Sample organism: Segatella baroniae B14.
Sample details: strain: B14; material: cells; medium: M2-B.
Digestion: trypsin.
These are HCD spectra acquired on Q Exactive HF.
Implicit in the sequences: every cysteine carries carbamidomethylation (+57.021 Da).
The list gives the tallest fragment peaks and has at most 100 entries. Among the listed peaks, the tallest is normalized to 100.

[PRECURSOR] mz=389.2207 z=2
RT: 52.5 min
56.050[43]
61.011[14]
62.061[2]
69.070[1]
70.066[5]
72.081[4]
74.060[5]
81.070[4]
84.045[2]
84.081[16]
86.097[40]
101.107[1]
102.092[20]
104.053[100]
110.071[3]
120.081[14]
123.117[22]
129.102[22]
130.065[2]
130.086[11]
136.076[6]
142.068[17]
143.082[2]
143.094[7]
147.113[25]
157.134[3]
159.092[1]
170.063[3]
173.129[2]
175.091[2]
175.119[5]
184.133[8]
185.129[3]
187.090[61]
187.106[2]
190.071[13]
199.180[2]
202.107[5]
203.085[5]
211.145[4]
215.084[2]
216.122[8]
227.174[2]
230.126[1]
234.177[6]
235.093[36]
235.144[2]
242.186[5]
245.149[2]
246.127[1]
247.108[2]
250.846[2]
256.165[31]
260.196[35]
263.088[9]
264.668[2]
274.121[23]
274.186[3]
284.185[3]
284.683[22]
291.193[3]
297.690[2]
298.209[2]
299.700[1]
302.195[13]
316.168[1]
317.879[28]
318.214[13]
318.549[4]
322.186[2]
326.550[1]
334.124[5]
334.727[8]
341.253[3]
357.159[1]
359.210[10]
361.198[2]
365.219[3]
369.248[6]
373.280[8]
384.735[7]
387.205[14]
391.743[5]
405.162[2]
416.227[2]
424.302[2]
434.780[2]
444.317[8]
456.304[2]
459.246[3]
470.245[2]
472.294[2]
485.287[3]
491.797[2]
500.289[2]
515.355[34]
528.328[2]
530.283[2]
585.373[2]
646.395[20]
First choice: MMAAILK [99%]
Mods: none | Error: -2.6 ppm | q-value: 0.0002 | Source protein: Elongation factor G (fus, D8DYN8) | Taxon: Segatella baroniae | Order not fixed by the main ion series: none
Peaks accounted for: imm(M) (104.05) | imm(L/I) (86.10) | a2 (235.09) | y2 (260.20) | y5 (515.36) | internal-AAI (256.17) | y1 (147.11) | internal-MAA (274.12) | y1-H2O (129.10) | y6 (646.40) | imm(K-NH3) (84.08) | internal-MAAI (387.21) | y1-NH3 (130.09) | b2 (263.09) | y4 (444.32) | y3 (373.28) | internal-AAIL (369.25) | y2-H2O (242.19) | b3 (334.12) | b4 (405.16) | imm(K) (101.11)